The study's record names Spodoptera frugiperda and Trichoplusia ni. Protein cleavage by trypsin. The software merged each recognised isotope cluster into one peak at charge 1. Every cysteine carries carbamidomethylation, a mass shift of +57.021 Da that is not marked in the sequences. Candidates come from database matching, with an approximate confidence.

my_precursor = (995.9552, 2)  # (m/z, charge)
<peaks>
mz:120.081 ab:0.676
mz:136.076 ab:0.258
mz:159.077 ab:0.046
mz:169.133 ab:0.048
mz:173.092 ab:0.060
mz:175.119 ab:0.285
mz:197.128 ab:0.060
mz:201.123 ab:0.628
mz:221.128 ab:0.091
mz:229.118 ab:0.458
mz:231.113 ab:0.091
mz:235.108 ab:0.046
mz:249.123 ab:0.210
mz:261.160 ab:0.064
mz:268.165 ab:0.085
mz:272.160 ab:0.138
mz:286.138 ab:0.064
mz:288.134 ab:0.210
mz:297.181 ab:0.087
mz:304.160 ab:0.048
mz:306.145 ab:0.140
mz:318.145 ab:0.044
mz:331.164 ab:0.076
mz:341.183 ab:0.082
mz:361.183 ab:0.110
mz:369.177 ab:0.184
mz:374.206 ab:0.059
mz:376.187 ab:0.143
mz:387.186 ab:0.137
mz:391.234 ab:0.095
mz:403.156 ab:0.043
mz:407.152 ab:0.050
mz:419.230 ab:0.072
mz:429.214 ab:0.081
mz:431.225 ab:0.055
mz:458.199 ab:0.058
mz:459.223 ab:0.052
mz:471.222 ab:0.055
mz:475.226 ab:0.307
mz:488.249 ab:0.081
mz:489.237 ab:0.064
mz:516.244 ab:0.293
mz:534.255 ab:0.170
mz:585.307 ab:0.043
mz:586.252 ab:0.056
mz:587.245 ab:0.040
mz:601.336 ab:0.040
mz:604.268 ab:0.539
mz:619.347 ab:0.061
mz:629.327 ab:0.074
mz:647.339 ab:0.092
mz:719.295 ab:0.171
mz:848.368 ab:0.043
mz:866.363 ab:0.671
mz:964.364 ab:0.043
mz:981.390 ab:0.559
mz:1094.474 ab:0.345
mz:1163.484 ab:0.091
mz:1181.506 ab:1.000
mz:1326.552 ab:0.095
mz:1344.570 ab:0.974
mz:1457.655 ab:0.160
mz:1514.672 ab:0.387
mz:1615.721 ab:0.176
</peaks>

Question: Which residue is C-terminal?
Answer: Arginine, i.e. R.

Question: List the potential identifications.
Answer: DIFTGLYSLDFDENGER
Estimated probability: 99%

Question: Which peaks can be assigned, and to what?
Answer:
* 175.12 = y1
* 304.16 = y2
* 361.18 = y3
* 475.23 = y4
* 604.27 = y5
* 719.30 = y6
* 866.36 = y7
* 981.39 = y8
* 1094.47 = y9
* 1181.51 = y10
* 1344.57 = y11
* 1457.66 = y12
* 1514.67 = y13
* 1615.72 = y14
* 229.12 = b2
* 376.19 = b3
* 534.26 = b5
* 647.34 = b6
* 458.20 = y4-NH3
* 586.25 = y5-H2O
* 587.25 = y5-NH3
* 964.36 = y8-NH3
* 1326.55 = y11-H2O
* 459.22 = b4-H2O
* 516.24 = b5-H2O
* 629.33 = b6-H2O
* 201.12 = a2
* 619.35 = a6
* 159.08 = internal-TG
* 221.13 = internal-FT-CO
* 231.11 = internal-FT-H2O
* 249.12 = internal-FT
* 261.16 = internal-IF
* 272.16 = internal-TGL
* 288.13 = internal-FTG-H2O
* 306.15 = internal-FTG
* 419.23 = internal-IFTG
* 120.08 = imm. F
* 136.08 = imm. Y